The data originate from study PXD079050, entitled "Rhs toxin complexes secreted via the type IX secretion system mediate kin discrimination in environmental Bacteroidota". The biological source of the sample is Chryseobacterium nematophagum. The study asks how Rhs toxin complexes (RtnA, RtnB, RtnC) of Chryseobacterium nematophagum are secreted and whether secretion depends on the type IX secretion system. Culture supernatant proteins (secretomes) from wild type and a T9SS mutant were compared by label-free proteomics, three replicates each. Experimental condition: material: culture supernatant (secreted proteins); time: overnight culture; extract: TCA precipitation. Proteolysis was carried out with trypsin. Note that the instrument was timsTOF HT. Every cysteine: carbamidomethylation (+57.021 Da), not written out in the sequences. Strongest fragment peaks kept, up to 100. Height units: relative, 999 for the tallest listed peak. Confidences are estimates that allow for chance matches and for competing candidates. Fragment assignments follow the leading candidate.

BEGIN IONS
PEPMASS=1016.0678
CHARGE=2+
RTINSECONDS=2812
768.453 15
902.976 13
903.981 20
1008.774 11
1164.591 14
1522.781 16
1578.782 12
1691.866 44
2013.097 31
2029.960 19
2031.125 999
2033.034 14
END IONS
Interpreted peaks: y16 = 1691.866; b8 = 768.453; y10 = 1164.591; y17 2+ = 902.976; y15 = 1578.782
Peptide matches:
1) LIILGGNSVSKEDVANFVR [highly likely]
Mods: none
Elemental formula: C90H151N25O28
Calculated mass: 2030.1160 Da
Matched intensity: 8%
Backbone bonds with an ion: 5 of 18
Protein match: Sigma-54-dependent Fis family transcriptional regulator (D1631_10315, A0A3M7TFD0)